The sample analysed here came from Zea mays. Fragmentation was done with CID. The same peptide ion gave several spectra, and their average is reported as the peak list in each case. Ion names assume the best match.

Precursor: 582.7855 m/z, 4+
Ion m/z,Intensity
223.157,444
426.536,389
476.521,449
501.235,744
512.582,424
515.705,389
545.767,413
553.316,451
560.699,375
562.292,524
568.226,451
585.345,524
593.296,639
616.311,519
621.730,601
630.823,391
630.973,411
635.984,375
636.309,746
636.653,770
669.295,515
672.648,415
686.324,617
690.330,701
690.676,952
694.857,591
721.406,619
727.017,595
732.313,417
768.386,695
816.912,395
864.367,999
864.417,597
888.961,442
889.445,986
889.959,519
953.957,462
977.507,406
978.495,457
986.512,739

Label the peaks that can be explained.
b13-NH3 2+ (864.367) | y16 3+ 13C (690.676) | y15 3+ 13C2 (636.653) | y15 3+ 13C (636.309) | y8 (986.512) | y16 3+ (690.330) | y12 2+ (768.386) | y6 (721.406) | y11-NH3 2+ (686.324) | y11 2+ (694.857) | y9 2+ (562.292) | y14 2+ (888.961) | y12 3+ (512.582) | y10 2+ (630.823) | y15 3+ (635.984)

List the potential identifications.
* MQYEIQFQHHHQHPNVVR (firm)

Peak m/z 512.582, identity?
The m/z 512.582 peak is y12 3+, meaning the last 12 residues (FQHHHQHPNVVR), charge 3+.